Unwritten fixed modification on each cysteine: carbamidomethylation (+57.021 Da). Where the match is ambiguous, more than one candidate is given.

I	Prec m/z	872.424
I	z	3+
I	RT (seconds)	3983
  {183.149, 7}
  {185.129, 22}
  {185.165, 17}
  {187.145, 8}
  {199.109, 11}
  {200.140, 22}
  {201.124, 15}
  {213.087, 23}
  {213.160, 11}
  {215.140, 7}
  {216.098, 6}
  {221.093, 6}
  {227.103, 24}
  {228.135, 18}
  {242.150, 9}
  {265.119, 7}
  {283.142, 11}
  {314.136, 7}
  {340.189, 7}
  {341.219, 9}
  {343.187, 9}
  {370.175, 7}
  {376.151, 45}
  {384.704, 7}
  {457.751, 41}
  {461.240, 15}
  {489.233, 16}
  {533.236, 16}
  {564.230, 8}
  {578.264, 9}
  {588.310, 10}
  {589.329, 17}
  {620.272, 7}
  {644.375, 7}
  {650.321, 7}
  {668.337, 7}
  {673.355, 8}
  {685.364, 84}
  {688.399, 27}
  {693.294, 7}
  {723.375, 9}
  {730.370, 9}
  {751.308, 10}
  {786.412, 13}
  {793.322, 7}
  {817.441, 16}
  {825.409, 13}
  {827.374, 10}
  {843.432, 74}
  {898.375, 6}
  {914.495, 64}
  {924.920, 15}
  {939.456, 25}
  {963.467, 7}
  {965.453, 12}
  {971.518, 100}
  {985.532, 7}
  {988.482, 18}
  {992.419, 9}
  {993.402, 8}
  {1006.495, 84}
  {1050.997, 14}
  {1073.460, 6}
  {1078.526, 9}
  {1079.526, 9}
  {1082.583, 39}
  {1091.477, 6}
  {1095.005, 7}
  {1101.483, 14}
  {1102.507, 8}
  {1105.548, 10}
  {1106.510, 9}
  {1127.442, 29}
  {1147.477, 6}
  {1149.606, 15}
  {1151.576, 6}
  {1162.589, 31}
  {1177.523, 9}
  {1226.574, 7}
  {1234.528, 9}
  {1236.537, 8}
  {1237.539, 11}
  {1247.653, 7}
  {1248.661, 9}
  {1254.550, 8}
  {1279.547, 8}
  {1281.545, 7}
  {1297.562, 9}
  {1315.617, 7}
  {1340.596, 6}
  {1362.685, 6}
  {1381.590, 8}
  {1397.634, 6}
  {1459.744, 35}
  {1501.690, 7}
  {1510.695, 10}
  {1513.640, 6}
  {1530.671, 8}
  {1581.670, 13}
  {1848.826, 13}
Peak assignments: a2 = 185.165, b2 = 213.160, int(PGQ) = 283.142, y6++ = 343.187, int(PGTN) = 370.175, y7-H2O++ = 384.704, int(PGTNY) = 533.236, y5 = 588.310, int(PGTNYS) = 620.272, y6-NH3 = 668.337, y6 = 685.364, y7 = 786.412, y8 = 843.432, b9 = 963.467, y9-H2O = 988.482, y9 = 1006.495, y11 = 1162.589, b12 = 1340.596, b14 = 1510.695
Peptide matches:
* LVPGTNYSMFN(deam)DLGVYGTPGQVER	65%
* LVPGTN(deam)YSMFNDLGVYGTPGQVER	10%
* LVPGTNYSMFNDLGVYGTPGQVER via the M+1 peak	5%
Neutral mass: 2614.250 Da

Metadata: Digestion: trypsin. The experiment used HCD for fragmentation.